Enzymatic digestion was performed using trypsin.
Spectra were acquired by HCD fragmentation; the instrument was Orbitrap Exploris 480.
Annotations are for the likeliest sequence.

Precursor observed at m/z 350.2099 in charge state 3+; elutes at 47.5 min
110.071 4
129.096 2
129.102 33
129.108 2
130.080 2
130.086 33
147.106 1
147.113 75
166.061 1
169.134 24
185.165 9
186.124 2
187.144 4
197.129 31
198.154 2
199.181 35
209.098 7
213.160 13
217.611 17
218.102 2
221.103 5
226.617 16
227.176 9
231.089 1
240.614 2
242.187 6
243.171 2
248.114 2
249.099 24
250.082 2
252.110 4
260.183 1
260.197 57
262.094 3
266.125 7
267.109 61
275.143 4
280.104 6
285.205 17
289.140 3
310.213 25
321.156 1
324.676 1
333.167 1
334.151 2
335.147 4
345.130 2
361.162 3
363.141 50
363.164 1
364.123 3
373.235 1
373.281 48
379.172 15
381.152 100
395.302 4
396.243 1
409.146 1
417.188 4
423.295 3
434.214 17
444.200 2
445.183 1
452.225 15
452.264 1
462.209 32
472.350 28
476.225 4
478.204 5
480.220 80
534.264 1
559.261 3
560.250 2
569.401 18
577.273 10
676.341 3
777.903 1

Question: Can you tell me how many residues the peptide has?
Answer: 9 residues long.

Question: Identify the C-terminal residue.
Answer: Lysine (K).

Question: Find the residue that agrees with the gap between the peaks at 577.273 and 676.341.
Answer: The gap amounts to 99.068; the matching residue is valine (V) at residue mass 99.068.

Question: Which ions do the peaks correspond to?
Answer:
* 147.113 = y1
* 260.197 = y2
* 373.281 = y3
* 187.144 = y3(2+)
* 472.350 = y4
* 569.401 = y5
* 285.205 = y5(2+)
* 267.109 = b2
* 381.152 = b3
* 480.220 = b4
* 240.614 = b4(2+)
* 577.273 = b5
* 289.140 = b5(2+)
* 676.341 = b6
* 129.102 = y1-H2O
* 130.086 = y1-NH3
* 242.187 = y2-H2O
* 243.171 = y2-NH3
* 249.099 = b2-H2O
* 363.141 = b3-H2O
* 364.123 = b3-NH3
* 462.209 = b4-H2O
* 559.261 = b5-H2O
* 560.250 = b5-NH3
* 452.225 = a4
* 169.134 = internal VP-CO
* 185.165 = internal VI-CO
* 197.129 = internal VP
* 199.181 = internal II-CO
* 213.160 = internal VI
* 227.176 = internal II
* 252.110 = internal HN
* 310.213 = internal PVI
* 423.295 = internal PVII
* 110.071 = immonium H

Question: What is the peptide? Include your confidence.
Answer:
#1 EHNVPVIIK | almost certain

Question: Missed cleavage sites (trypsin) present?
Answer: Count: 0.

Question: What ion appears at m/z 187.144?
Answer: The ion at m/z 187.144 is y3(2+), corresponding to the last 3 residues (IIK), charge 2+.

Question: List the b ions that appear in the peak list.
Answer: b2, b3, b4, b5 and b6.